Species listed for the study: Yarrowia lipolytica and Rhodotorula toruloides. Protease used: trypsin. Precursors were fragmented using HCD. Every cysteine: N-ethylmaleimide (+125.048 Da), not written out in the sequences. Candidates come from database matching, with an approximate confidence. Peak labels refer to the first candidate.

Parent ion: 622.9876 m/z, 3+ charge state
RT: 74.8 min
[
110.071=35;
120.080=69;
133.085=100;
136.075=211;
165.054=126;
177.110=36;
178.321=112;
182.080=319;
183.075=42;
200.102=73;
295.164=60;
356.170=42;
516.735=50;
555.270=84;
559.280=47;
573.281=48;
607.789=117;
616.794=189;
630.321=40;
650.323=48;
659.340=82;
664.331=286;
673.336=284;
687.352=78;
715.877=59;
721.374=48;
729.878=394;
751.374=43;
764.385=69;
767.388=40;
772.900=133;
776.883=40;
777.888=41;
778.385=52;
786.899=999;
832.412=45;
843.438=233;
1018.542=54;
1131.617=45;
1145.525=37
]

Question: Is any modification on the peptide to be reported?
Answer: Negative.

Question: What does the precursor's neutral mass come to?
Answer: 1865.941 Da, which is the difference m/z − 1.00728 multiplied by 3.

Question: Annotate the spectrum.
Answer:
786.899	b(15)++
729.878	b(14)++
182.080	y(1)
664.331	b(13)-H2O++
673.336	b(13)++
843.438	b(16)++
136.075	immonium Y
616.794	b(12)++
607.789	b(12)-H2O++
555.270	b(5)
200.102	b(2)
120.080	immonium F
295.164	y(2)
778.385	b(15)-NH3++
516.735	b(10)++
721.374	b(14)-NH3++
573.281	b(11)++
356.170	int FAH
183.075	b(2)-NH3
777.888	b(15)-H2O++
110.071	immonium H

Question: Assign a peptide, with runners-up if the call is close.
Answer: AQFAHPAGDHLSLLNLY
Reliability: 0.99

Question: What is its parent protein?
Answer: RNA helicase (AAT19DRAFT_12967, A0A2T0AD62, Rhodotorula toruloides), residues 563 to 579 (other genes whose proteins hold it: 3).